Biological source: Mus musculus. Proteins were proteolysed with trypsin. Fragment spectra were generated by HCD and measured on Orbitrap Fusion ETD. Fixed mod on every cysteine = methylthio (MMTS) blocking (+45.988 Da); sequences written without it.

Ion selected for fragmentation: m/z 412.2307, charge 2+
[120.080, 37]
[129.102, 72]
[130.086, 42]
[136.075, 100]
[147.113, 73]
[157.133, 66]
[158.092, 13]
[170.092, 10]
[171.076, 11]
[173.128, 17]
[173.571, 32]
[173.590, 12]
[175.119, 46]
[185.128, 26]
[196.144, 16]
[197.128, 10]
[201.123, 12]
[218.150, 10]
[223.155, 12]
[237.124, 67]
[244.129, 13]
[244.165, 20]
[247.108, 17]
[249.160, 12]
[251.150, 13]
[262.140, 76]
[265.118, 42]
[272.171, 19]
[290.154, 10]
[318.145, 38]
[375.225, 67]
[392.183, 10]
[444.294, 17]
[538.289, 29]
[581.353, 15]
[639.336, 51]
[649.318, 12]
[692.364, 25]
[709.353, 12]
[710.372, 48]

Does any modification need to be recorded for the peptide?
Negative.

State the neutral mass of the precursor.
822.447 Da [(m/z − 1.00728) × 2].

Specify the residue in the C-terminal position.
K, that is, lysine.

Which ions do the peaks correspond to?
147.113 (y1); 262.140 (y2); 375.225 (y3); 538.289 (y4); 639.336 (y5); 710.372 (y6); 185.128 (b2); 129.102 (y1-H2O); 130.086 (y1-NH3); 244.129 (y2-H2O); 692.364 (y6-H2O); 157.133 (a2); 237.124 (internal TY-CO); 247.108 (internal TY-H2O); 265.118 (internal TY); 392.183 (internal YLD); 136.075 (Imm-Y)

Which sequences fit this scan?
LATYLDK
Conf.: 0.99

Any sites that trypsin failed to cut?
Missed sites: 0.

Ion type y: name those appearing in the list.
y1, y2, y3, y4, y5 and y6.

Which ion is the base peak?
The ion at m/z 136.075 is Imm-Y, corresponding to the immonium ion of tyrosine.

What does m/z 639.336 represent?
m/z 639.336 is due to y5, that is, the last 5 residues (TYLDK), charge 1+.